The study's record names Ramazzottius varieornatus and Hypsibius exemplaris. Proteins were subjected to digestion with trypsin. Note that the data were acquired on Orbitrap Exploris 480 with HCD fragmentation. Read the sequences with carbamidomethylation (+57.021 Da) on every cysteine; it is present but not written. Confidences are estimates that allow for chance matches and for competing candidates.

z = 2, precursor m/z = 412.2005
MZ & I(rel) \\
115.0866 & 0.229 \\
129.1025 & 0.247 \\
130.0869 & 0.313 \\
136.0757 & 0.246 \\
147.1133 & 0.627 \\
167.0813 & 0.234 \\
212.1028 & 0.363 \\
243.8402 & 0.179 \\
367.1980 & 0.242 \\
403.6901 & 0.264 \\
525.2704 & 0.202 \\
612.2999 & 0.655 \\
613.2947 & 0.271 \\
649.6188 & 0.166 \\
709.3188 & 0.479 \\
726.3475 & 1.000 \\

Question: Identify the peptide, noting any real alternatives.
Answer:
#1 PNSGTGYK [99%]

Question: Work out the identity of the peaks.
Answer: y1-18 = 129.1025, y1-17 = 130.0869, immonium Y = 136.0757, y1 = 147.1133, b2 = 212.1028, y3 = 367.1980, parent-17^2 = 403.6901, y5 = 525.2704, y6 = 612.2999, y7-17 = 709.3188, y7 = 726.3475